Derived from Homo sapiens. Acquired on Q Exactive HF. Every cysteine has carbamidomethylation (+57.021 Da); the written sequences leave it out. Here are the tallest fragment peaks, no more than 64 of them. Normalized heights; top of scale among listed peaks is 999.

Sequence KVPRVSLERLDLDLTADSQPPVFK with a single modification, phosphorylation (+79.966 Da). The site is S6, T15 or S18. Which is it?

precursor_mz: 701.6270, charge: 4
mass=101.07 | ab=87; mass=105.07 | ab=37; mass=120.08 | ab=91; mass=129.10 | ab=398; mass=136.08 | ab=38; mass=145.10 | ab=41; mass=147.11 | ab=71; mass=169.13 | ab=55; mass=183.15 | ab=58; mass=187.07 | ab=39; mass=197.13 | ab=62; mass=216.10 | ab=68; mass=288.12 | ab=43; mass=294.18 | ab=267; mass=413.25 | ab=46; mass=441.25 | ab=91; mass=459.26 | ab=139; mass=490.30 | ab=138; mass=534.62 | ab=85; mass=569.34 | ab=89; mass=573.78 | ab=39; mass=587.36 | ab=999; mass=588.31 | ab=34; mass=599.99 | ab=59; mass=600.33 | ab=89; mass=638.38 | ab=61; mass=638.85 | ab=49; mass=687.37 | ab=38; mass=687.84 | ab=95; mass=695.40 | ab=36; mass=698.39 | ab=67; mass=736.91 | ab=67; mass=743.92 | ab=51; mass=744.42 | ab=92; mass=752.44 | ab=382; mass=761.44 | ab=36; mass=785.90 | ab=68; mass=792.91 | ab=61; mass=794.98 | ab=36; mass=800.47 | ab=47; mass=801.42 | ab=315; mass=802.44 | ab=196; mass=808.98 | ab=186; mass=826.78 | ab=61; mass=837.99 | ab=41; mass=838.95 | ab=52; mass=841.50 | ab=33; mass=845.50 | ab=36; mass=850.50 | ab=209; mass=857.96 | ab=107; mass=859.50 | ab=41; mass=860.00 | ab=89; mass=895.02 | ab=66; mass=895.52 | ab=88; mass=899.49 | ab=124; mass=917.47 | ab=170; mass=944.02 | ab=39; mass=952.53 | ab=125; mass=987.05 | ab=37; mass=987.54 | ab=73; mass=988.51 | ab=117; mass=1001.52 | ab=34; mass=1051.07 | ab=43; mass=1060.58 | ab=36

S6 is the modified position, so the peptide reads KVPRVS[Phospho]LERLDLDLTADSQPPVFK. Checked against b13+++ at 534.62, b13++ at 801.42 and b14++ at 857.96: S6 fits, no fit for T15. There is a fit between b13++ at 801.42, y7 at 802.44 and y8 at 917.47 and S6, and none between b13++ at 801.42, y7 at 802.44 and y8 at 917.47 and S18.

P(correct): 0.99
What each peak is:
101.07: Q immonium
120.08: F immonium
129.10: y1-H2O
147.11: y1
187.07: int(AD)
197.13: y3++
216.10: int(SQ)
288.12: int(TAD)
294.18: y2
441.25: int(PPVF)
490.30: y4
534.62: b13+++
587.36: y5
638.38: b11-H3PO4++
687.37: b11++
698.39: y6-NH3
752.44: b13-H3PO4++
792.91: b13-NH3++
801.42: b13++
802.44: y7
808.98: b14-H3PO4++
857.96: b14++
859.50: b15-H3PO4++
895.02: b16-H3PO4++
895.52: b16-H3PO4++ iso1
917.47: y8
944.02: b16++
952.53: b17-H3PO4++
988.51: y9
1001.52: b17++